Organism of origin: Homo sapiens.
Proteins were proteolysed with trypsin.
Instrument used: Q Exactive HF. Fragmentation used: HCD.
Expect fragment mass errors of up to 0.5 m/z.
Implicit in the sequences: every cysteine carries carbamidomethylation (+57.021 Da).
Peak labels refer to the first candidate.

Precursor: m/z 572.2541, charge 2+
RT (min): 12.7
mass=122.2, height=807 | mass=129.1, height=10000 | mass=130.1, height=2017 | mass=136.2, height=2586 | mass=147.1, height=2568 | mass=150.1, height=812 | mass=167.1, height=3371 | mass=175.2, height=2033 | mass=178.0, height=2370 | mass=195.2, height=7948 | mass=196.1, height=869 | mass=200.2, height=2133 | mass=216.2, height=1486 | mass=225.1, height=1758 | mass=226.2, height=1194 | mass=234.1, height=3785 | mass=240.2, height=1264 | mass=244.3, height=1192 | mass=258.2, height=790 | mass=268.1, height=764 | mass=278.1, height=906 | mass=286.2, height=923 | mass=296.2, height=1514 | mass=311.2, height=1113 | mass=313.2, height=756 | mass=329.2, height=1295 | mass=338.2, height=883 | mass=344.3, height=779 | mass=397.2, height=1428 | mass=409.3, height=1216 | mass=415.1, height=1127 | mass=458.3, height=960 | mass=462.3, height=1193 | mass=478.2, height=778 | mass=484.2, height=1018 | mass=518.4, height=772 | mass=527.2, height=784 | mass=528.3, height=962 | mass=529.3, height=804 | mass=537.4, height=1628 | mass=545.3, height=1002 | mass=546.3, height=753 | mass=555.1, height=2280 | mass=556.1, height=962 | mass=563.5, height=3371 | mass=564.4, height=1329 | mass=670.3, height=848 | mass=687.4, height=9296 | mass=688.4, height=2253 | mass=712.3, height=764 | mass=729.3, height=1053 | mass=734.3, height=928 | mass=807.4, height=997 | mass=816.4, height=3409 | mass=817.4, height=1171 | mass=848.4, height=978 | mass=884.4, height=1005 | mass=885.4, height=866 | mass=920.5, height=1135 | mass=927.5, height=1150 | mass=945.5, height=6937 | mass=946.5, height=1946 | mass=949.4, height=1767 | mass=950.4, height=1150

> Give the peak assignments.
[(147.1, "y1 +K"), (234.1, "y2 +S"), (397.2, "y3 +Y"), (484.2, "y4 +S"), (286.2, "y5++ +S"), (734.3, "y6 +Y"), (848.4, "y7 +N"), (949.4, "y8 +T"), (195.2, "b2 +GH"), (296.2, "b3 +T"), (129.1, "y1-H2O"), (216.2, "y2-H2O"), (278.1, "b3-H2O"), (555.1, "b5-H2O"), (729.3, "b7-H2O"), (167.1, "a2"), (268.1, "a3"), (545.3, "a5"), (563.5, "precursor-H2O++"), (136.2, "imm Y"), (556.1, "b5-H2O isotope"), (950.4, "y8 isotope")]

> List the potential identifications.
GHTNYSSYSK
Certainty: 99%
Runners-up: nothing close

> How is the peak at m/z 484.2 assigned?
The peak at m/z 484.2 is assigned to y4, which represents the last 4 residues (SYSK), charge 1+.

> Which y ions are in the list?
y1, y2, y3, y4, y5, y6, y7 and y8.

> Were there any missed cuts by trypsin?
No missed sites.

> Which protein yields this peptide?
Retinoic acid-induced protein 1 (RAI1, Q7Z5J4), residues 1527 to 1536.